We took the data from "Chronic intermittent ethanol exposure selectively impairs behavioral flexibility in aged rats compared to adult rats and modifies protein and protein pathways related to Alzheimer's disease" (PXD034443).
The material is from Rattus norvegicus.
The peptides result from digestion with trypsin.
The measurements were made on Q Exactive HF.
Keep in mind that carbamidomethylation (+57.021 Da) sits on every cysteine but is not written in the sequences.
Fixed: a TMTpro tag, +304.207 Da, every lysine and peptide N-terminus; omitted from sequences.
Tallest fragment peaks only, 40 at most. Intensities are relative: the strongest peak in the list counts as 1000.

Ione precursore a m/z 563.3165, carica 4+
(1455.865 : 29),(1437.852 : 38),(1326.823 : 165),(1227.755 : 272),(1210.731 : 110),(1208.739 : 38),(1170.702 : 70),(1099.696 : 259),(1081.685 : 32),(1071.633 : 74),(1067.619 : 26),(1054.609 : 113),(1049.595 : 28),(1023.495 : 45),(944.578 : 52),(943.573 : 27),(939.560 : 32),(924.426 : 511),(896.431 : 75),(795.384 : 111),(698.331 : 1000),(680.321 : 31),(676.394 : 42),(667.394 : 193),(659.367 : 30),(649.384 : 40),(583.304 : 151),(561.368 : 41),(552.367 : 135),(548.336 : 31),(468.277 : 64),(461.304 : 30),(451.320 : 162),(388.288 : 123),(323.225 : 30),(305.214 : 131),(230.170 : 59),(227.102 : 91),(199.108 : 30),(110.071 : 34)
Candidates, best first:
  YDDPEVQKDTK | 99%
Molecular formula: C81[13C]21H163N17[15N]6O32; Mass error: +0.3 ppm; Explained intensity: 83%; Backbone bonds with an ion: 10 of 10; Source protein: Stress-70 protein, mitochondrial (Hspa9, P48721); Position in protein: 128-138; Residues the ladder does not order: none
Peak annotations: 199.108 (internal-PE-CO), 227.102 (internal-PE), 305.214 (intact tag), 451.320 (y1), 468.277 (b1), 548.336 (internal-KD), 552.367 (y2), 561.368 (internal-QK), 583.304 (b2), 649.384 (y3-H2O), 667.394 (y3), 676.394 (internal-QKD), 680.321 (b3-H2O), 698.331 (b3), 795.384 (b4), 896.431 (a5), 924.426 (b5), 1023.495 (b6), 1081.685 (y4-H2O), 1099.696 (y4), 1210.731 (y5-NH3), 1227.755 (y5), 1326.823 (y6), 1437.852 (y7-H2O), 1455.865 (y7)